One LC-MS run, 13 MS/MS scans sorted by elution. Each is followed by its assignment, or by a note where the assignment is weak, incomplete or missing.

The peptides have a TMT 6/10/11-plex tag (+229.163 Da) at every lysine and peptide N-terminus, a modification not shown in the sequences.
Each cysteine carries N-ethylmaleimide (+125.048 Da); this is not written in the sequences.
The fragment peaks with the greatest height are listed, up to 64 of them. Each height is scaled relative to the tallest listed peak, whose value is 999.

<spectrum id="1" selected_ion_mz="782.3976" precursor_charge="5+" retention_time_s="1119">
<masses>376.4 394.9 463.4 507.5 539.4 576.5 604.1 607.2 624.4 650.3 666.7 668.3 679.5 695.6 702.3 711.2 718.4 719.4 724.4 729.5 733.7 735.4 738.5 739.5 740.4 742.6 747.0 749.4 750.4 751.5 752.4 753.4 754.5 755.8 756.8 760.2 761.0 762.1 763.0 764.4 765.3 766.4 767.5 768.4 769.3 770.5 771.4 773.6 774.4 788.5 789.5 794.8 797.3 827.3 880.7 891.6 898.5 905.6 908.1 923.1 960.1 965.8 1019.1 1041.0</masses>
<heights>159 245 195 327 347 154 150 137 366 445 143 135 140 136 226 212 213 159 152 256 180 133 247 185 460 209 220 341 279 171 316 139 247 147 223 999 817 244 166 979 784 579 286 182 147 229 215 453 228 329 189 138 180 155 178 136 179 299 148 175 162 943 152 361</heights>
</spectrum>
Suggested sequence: GSASNAQQQQQQQQQQQQQQQQQPQPDLSK with an M+1 precursor, 0.60; GSASN(deam)AQQQQQQQQQQQQQQQQQPQPDLSK, 0.10
Deamidation and a 13C precursor both add about 1 Da.
What each peak is, taking the likeliest candidate: y1 376.4, y5^2+ 394.9, y2 463.4, y7^2+ 507.5, y3 576.5, y5-H2O 770.5, y5 788.5, y5 isotope 789.5

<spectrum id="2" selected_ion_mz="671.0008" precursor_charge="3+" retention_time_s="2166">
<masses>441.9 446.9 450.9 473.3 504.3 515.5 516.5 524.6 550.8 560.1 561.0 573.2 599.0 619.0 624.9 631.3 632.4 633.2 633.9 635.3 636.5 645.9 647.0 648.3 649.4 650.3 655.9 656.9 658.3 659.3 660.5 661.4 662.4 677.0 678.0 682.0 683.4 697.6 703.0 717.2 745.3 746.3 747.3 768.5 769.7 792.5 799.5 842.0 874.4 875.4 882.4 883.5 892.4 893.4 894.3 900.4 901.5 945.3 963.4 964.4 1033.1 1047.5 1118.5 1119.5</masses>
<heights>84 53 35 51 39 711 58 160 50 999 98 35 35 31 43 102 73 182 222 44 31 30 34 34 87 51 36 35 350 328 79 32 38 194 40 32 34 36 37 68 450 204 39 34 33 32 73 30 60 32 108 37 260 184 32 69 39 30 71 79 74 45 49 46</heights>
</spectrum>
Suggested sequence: SQDAPATFAFSPEEQR with an M+1 precursor, 0.99
Modifications: only the fixed ones
Matched intensity: 60%
Backbone bonds with an ion: 7 of 15
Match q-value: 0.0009
What each peak is: b8-H2O^2+ 515.5, b8^2+ 524.6, b9^2+ 560.1, b4 631.3, y5 658.3, b11^2+ 677.0, y6 745.3, y6 isotope 746.3, b6 799.5, y7-H2O 874.4, b7-H2O 882.4, y7 892.4, y7 isotope 893.4, b7 900.4, b7 isotope 901.5, y8 963.4, b8 1047.5, b9 1118.5

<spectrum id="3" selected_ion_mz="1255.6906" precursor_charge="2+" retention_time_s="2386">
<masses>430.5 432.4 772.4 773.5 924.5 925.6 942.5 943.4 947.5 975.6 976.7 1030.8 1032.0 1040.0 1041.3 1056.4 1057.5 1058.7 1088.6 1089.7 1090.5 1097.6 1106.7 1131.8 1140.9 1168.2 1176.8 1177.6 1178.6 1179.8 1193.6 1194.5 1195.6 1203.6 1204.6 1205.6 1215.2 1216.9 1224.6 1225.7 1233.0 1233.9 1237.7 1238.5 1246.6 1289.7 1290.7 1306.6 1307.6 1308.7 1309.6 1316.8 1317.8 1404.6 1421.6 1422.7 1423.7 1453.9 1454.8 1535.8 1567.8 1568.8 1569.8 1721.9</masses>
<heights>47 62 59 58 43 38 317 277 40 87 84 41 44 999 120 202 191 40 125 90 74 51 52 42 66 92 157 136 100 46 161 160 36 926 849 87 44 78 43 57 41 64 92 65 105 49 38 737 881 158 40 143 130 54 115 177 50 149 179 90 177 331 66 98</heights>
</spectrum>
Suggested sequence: SDKWIDIHN(deam)PATNEVVGR, 0.60; SDKWIDIHNPATN(deam)EVVGR, 0.25; SDKWIDIHNPATNEVVGR with an M+1 precursor, 0.05
Deamidation and a 13C precursor both add about 1 Da.
What each peak is, taking the likeliest candidate: b2 432.4, b3-NH3 772.4, y9-H2O 924.5, y9 942.5, a4 947.5, b4 975.6, y16^2+ 1040.0, b14^2+ 1041.3, y10 1057.5, b5 1088.6, b5 isotope 1089.7, y17^2+ 1097.6, y11 1194.5, y11 isotope 1195.6, b6 1203.6, b6 isotope 1204.6, parent-H2O^2+ 1246.6, y12-H2O 1289.7, y12 1307.6, y12 isotope 1308.7, b7 1316.8, b7 isotope 1317.8, y13-H2O 1404.6, y13 1422.7, y13 isotope 1423.7, b8 1453.9, y14 1535.8, b9 1568.8, b9 isotope 1569.8, y15 1721.9

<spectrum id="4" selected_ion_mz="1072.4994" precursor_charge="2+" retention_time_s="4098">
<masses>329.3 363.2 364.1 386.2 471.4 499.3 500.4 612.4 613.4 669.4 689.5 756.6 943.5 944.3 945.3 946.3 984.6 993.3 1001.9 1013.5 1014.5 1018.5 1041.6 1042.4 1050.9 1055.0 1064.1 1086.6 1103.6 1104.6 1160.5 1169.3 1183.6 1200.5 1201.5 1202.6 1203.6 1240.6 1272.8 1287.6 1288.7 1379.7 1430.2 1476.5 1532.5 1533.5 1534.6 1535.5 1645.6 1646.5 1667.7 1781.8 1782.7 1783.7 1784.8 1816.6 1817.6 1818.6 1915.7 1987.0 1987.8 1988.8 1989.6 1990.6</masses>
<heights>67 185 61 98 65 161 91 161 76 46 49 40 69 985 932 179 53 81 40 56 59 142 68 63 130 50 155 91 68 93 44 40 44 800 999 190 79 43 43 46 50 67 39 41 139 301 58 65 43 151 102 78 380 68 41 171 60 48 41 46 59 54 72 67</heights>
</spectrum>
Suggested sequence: VGLIGSCTN(deam)SSYEDMGR, 0.98
Modifications: deamidation on N9
Mass error: +3.6 ppm
Matched intensity: 36%
Backbone bonds with an ion: 10 of 16
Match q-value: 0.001
What each peak is: b1 329.3, y3 363.2, y3 isotope 364.1, b2 386.2, a3 471.4, b3 499.3, b4 612.4, b4 isotope 613.4, b5 669.4, b6 756.6, y8 944.3, b7 984.6, y10 1160.5, b9-NH3 1183.6, b9 1200.5, b10 1287.6, y13 1532.5, y14 1645.6, b14 1781.8

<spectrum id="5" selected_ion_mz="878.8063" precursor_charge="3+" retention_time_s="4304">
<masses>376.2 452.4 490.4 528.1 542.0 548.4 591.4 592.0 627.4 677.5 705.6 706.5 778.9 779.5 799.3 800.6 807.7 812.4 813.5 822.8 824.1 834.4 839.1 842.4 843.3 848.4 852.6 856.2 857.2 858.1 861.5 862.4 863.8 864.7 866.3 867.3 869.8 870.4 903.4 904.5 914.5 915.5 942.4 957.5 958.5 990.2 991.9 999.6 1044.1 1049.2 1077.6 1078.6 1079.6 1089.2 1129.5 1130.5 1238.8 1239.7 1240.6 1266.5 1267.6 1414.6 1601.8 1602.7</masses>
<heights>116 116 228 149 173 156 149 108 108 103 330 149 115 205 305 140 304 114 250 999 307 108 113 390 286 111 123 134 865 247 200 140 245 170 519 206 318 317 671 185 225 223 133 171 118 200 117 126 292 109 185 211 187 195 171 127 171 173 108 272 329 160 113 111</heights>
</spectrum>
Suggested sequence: SKGFGFVCFSSPEEATK with an M+1 precursor, 0.99
Modifications: only the fixed ones
Matched intensity: 40%
Backbone bonds with an ion: 10 of 16
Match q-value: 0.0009
What each peak is: y1 376.2, y6^2+ 452.4, b6^2+ 542.0, y3 548.4, b7^2+ 591.4, y4 677.5, b8^2+ 705.6, b9^2+ 778.9, b10-H2O^2+ 813.5, b10^2+ 822.8, b11-H2O^2+ 857.2, b4-NH3 861.5, b4-NH3 isotope 862.4, b11^2+ 866.3, y6 903.4, y6 isotope 904.5, b12^2+ 914.5, y8 1077.6, b16^2+ 1129.5

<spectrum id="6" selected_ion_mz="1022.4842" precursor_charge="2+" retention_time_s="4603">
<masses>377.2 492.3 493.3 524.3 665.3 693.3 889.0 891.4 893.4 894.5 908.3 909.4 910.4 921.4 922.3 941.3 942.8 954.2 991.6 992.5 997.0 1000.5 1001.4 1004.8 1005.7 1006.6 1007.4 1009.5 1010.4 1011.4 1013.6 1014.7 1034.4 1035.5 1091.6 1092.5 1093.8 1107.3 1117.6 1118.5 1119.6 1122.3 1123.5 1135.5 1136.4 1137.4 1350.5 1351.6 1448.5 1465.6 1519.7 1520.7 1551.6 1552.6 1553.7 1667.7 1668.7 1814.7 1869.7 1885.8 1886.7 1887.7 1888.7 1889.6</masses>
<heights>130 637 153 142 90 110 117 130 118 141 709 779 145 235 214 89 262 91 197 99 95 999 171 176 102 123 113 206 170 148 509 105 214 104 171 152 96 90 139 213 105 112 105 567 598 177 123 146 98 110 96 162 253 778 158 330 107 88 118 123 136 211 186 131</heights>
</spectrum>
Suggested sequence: FDSNCITPGTEFMAR with an M+1 precursor, 0.90; FDSN(deam)CITPGTEFMAR, 0.05
Deamidation and a 13C precursor both add about 1 Da.
Modifications: only the fixed ones
Matched intensity: 31%
Backbone bonds with an ion: 6 of 14
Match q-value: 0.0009
What each peak is, taking the likeliest candidate: b1 or y3 377.2, b2 492.3, b2 isotope 493.3, y4 524.3, a4 665.3, b4 693.3, a5 893.4, y8 908.3, b5 921.4, y9 1009.5, b6 1034.4, b6 isotope 1035.5, b7-NH3 1118.5, b7-NH3 isotope 1119.6, b7 1135.5, y11 1350.5, b11 1519.7, y13 1551.6

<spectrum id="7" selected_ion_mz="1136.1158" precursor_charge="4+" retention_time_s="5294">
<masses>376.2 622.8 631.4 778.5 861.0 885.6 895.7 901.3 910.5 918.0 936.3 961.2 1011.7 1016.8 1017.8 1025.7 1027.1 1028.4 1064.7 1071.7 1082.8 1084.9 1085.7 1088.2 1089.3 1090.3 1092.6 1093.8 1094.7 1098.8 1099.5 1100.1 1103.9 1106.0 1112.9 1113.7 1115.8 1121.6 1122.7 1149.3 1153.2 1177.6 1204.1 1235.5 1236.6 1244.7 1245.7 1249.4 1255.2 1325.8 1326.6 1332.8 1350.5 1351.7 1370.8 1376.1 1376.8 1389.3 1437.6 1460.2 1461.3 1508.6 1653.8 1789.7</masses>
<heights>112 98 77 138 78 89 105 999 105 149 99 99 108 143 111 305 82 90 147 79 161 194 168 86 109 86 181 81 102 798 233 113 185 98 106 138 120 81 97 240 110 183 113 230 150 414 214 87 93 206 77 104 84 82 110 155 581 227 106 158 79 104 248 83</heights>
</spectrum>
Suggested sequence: TLDKVSLGDTAQIPSALQGPQATPLAASDPSDSAATTEK with an M+1 precursor, 0.90
Modifications: only the fixed ones
Matched intensity: 39%
Backbone bonds with an ion: 11 of 38
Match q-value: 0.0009
What each peak is: y1 376.2, y5 778.5, y16^2+ 895.7, b13^2+ 901.3, y7 936.3, y21-H2O^2+ 1113.7, y9-NH3 1121.6, y21^2+ 1122.7, b18^2+ 1149.3, b19^2+ or y22-H2O^2+ 1177.6, y10 1235.5, y10 isotope 1236.6, a8 1244.7, b22^2+ 1325.8, y11 1350.5, y11 isotope 1351.7, y26^2+ or b9-NH3 1370.8, b23^2+ 1376.1, y12 1437.6, y13 1508.6, b29^2+ 1653.8, y16 1789.7

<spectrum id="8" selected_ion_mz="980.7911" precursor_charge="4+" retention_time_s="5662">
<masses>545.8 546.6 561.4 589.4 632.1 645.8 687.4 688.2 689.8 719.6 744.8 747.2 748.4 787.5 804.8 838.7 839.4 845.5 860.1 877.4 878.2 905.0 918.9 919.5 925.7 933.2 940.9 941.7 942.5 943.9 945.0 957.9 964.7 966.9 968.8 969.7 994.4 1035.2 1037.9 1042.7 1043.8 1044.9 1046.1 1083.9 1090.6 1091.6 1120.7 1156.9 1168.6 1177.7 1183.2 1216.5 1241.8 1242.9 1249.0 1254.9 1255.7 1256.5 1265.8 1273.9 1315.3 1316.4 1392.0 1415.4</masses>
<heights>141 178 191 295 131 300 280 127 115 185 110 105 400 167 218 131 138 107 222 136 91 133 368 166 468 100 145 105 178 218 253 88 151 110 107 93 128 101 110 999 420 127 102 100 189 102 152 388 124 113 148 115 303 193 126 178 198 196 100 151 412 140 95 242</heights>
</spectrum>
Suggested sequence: KFIQDSIFGLCPHMTEDNKDLIQGK with an M+1 precursor, 0.99
Modifications: only the fixed ones
Matched intensity: 49%
Backbone bonds with an ion: 13 of 24
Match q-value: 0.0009
What each peak is: b5^2+ 545.8, y3 561.4, b6^2+ 589.4, b7^2+ 645.8, b8^2+ 719.6, b9^2+ 748.4, y5 787.5, b10^2+ 804.8, y18^3+ 877.4, b11^2+ 918.9, y12^2+ 925.7, y13^2+ 994.4, y14^2+ 1042.7, b5 1090.6, b5 isotope 1091.6, y15^2+ 1156.9, b6 1177.7, b16^2+ 1216.5, y17^2+ 1241.8, b17^2+ 1273.9, y18^2+ 1315.3, y20^2+ 1415.4

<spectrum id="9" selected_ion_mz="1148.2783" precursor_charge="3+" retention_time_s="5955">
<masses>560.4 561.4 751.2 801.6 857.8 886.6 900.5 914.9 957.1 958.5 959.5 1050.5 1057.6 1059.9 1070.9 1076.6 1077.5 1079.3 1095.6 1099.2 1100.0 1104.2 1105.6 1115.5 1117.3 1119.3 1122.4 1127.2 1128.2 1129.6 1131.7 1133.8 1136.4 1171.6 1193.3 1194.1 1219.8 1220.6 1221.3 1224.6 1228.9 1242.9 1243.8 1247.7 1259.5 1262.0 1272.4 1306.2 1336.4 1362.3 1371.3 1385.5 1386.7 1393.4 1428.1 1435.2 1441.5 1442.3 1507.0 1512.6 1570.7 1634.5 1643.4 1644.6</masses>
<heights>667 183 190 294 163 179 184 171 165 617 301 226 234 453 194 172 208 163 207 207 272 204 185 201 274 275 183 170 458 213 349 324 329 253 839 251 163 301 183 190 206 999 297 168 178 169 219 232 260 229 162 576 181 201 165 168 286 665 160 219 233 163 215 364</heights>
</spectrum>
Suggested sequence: TVCIEKNETLGGTCLNVGCIPSK with an M+1 precursor, 0.98
Modifications: only the fixed ones
Matched intensity: 39%
Backbone bonds with an ion: 13 of 22
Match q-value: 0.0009
What each peak is: y3 560.4, y3 isotope 561.4, b8^2+ 751.2, b9^2+ 801.6, b11^2+ 886.6, b5 900.5, b12^2+ 914.9, y6 958.5, y6 isotope 959.5, y7 1057.6, b15-H2O^2+ 1127.2, b15^2+ 1136.4, y8 1171.6, b16^2+ 1193.3, b17^2+ 1242.9, y19^2+ 1336.4, b19^2+ 1385.5, y21^2+ 1507.0, y10 1512.6

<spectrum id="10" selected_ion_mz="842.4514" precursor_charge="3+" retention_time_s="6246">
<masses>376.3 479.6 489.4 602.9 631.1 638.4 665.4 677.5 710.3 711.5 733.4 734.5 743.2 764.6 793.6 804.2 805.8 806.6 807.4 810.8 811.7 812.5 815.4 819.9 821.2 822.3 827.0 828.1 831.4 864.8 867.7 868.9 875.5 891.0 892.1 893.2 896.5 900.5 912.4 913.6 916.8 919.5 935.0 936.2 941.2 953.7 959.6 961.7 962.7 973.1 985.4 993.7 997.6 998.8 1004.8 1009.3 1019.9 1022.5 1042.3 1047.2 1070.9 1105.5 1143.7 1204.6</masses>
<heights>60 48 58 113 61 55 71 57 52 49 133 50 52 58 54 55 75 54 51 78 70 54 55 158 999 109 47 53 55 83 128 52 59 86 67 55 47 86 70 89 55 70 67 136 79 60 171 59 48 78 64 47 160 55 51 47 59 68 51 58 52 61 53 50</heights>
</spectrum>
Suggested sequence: FLS(fo)QPFQVAEVFTGHM(ox)GK, 0.35
What each peak is: y1 376.3, b8^2+ 602.9, b4 733.4, b4 isotope 734.5, b13-H2O^2+ 867.7, y6 875.5, b6-H2O 959.6, y7 1022.5, b16^2+ 1047.2, b7 1105.5, b8 1204.6

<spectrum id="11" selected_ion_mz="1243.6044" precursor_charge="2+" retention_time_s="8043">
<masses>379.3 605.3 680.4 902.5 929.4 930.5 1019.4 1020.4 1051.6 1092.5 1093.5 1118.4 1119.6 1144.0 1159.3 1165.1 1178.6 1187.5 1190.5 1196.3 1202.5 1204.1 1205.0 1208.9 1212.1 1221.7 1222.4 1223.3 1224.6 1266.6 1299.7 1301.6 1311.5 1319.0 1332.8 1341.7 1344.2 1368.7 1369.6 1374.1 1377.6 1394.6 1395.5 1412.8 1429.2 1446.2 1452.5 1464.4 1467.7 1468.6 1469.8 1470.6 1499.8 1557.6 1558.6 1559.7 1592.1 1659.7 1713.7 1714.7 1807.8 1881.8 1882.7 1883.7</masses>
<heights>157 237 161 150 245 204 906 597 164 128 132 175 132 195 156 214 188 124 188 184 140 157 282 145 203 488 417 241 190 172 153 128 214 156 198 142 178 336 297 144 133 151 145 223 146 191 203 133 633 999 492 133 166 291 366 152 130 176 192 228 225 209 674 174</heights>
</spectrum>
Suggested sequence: FCPAGVYEFVPLEQ(deam)GDGFR, 0.85
Modifications: deamidation on Q14
Mass error: +4.6 ppm
Matched intensity: 38%
Backbone bonds with an ion: 9 of 18
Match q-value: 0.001
What each peak is: y3 379.3, b2 605.3, y6 680.4, b6 929.4, y9 1019.4, y9 isotope 1020.4, b7 1092.5, y10 1118.4, b8 1221.7, b9 1368.7, b9 isotope 1369.6, y12-NH3 1377.6, y12 1394.6, y12 isotope 1395.5, b10 1467.7, y13 1557.6, b12-H2O 1659.7, y15 1713.7, y15 isotope 1714.7, y17 1881.8

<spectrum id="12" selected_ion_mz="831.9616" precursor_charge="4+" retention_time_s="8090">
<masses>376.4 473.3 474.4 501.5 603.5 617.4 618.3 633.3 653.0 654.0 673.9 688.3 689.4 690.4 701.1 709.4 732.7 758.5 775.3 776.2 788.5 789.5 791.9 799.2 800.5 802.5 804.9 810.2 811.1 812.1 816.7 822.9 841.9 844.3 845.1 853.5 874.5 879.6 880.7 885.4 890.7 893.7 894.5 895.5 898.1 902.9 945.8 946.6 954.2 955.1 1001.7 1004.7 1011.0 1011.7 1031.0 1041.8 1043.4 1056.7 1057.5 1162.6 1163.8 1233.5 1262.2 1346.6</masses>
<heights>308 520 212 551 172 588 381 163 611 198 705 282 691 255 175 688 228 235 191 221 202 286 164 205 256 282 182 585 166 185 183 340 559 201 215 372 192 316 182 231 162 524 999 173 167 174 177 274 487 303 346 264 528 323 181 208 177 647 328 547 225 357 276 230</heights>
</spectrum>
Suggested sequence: KLEGDSTDLSDQIAELQAQIAELK + a sodium ion in place of a proton (+21.982 Da) (site open), 0.90
What each peak is: y1 376.4, b5^2+ or y7^2+ 501.5, b8^2+ 653.0, y4 689.4, y4 isotope 690.4, b9^2+ 709.4, y12^2+ 789.5, y5 802.5, y13^2+ 853.5, b12^2+ 874.5, y7 or b5 1001.7, y16^2+ 1011.0, y19^2+ or b17^2+ 1162.6, b19^2+ 1262.2

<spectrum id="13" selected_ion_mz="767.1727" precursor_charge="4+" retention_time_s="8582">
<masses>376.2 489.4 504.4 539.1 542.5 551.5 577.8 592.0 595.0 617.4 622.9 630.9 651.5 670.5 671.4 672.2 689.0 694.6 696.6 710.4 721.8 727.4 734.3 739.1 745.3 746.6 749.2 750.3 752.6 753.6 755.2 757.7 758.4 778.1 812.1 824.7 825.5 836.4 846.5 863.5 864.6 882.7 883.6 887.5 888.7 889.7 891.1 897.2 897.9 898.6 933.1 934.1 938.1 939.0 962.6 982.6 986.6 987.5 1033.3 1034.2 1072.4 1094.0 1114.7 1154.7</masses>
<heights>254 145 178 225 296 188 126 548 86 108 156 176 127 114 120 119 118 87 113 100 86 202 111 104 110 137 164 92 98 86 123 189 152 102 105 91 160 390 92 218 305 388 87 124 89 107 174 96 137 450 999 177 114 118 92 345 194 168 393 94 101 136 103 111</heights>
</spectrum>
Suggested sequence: TALGVSELTVTDLFQAIDQEDKGR with an M+1 precursor, 0.98
Modifications: only the fixed ones
Matched intensity: 22%
Backbone bonds with an ion: 7 of 23
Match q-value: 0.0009
What each peak is: b5 671.4, b6 758.4, y13^2+ 882.7, b7 887.5, y14^2+ 933.1, y15^2+ 982.6, y16^2+ 1033.3

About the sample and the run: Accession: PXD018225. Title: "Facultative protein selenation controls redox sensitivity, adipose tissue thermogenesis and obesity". Biological source: Mus musculus. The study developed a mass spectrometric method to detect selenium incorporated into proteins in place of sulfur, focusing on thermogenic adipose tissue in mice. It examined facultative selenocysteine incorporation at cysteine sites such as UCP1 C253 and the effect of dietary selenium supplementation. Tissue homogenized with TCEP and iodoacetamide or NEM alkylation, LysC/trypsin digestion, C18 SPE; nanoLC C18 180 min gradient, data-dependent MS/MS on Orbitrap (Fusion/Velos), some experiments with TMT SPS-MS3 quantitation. Proteolysis was carried out with trypsin. Instrument: LTQ Orbitrap Velos; fragmentation: CID. Low-resolution MS/MS; allow 0.5 m/z on fragment masses.